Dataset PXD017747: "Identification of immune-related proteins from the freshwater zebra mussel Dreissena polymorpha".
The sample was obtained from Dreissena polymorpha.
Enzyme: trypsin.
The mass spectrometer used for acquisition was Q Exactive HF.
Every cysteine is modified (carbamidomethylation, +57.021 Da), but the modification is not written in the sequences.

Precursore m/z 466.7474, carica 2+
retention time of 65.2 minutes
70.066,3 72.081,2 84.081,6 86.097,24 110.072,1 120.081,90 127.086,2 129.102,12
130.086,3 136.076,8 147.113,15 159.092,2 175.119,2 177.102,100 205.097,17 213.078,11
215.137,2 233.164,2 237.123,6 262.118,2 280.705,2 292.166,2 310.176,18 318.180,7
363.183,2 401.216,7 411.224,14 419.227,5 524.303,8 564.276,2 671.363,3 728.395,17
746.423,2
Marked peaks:
147.113,y1+
310.176,y2+
411.224,y3+
524.303,y4+
728.395,y6+
205.097,b2+
262.118,b3+
129.102,y1-H2O+
130.086,y1-NH3+
292.166,y2-H2O+
177.102,a2+
215.137,internal IT
318.180,internal GFI
419.227,internal GFIT
84.081,K-NH3 immonium
86.097,L/I immonium
120.081,F immonium
136.076,Y immonium
Top candidate: GFGFITYK
Confidence: 0.99
Matched intensity: 88% | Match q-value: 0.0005 | Organism: Dreissena polymorpha | Order not shown by the fragments: G1-F2